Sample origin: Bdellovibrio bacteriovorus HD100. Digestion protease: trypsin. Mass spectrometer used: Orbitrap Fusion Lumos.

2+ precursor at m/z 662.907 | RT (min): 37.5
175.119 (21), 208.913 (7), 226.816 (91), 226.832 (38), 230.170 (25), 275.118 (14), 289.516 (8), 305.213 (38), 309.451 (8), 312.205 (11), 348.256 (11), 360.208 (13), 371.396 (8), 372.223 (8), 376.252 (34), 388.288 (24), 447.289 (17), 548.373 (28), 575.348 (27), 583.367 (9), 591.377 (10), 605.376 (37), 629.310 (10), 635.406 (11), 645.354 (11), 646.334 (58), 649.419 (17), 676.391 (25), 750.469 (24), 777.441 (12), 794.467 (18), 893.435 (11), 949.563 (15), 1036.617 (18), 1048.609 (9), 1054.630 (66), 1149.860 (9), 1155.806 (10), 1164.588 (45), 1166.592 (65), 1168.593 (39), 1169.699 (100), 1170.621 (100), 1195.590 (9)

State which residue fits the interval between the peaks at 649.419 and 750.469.
The interval measures 101.050 and matches threonine (T), residue mass 101.048.

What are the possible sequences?
(tmtpro)-AAQTTK(tmtpro)P
Estimated confidence: very strong

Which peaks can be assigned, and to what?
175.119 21 ?
208.913 7 ?
226.816 91 ?
226.832 38 ?
230.170 25 ?
275.118 14 ?
289.516 8 ?
305.213 38 whole tag
309.451 8 ?
312.205 11 ?
348.256 11 a1
360.208 13 ?
371.396 8 ?
372.223 8 ?
376.252 34 b1
388.288 24 ?
447.289 17 b2
548.373 28 y2
575.348 27 b3
583.367 9 ?
591.377 10 ?
605.376 37 b6++
629.310 10 ?
635.406 11 internal TTK(tmtpro)
645.354 11 ?
646.334 58 ?
649.419 17 y3
676.391 25 b4
750.469 24 y4
777.441 12 b5
794.467 18 ?
893.435 11 ?
949.563 15 y6
1036.617 18 ?
1048.609 9 ?
1054.630 66 ?
1149.860 9 ?
1155.806 10 ?
1164.588 45 ?
1166.592 65 ?
1168.593 39 ?
1169.699 100 ?
1170.621 100 ?
1195.590 9 ?

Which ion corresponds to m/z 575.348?
That's b3 at m/z 575.348, in other words the first 3 residues (AAQ), charge 1+.

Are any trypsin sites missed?
No site was missed.